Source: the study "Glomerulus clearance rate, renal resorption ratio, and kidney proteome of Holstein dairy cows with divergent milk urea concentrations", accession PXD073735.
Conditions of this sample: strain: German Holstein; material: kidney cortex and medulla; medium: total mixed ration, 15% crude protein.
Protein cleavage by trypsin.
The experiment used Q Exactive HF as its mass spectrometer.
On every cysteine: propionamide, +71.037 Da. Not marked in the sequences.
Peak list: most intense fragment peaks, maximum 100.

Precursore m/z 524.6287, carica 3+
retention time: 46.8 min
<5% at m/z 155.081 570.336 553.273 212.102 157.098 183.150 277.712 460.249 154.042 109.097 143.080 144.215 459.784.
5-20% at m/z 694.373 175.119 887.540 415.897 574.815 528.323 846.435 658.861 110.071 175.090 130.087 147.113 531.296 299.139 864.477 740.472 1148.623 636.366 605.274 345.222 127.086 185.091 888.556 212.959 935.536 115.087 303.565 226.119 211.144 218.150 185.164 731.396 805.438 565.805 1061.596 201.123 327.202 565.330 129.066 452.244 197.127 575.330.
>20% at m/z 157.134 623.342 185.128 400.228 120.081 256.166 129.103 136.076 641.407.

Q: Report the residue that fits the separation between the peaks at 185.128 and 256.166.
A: Between the peaks lies a gap of 71.038, matching alanine (A), for which the residue mass is 71.037.

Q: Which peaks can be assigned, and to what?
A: AA-CO internal at 115.09 | imm(F) at 120.08 | AA internal at 143.08 | PS-CO internal at 157.10 | a2 at 157.13 | y1 at 175.12 | PS internal at 185.09 | b2 at 185.13 | PQ internal at 226.12 | b3 at 256.17 | b4 at 327.20 | y3 at 400.23 | y4 at 528.32 | y8 2+ at 531.30 | y9-H2O 2+ at 565.81 | y9 2+ at 574.82 | PSCFV internal at 605.27 | y10 2+ at 623.34 | y5 at 641.41 | y11 2+ at 658.86 | y12 2+ at 694.37 | y6 at 740.47 | y7 at 887.54 | y8 at 1061.60 | y9 at 1148.62

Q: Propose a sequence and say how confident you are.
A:
1. AIAAPSCFVLKPQR (confidence 0.99)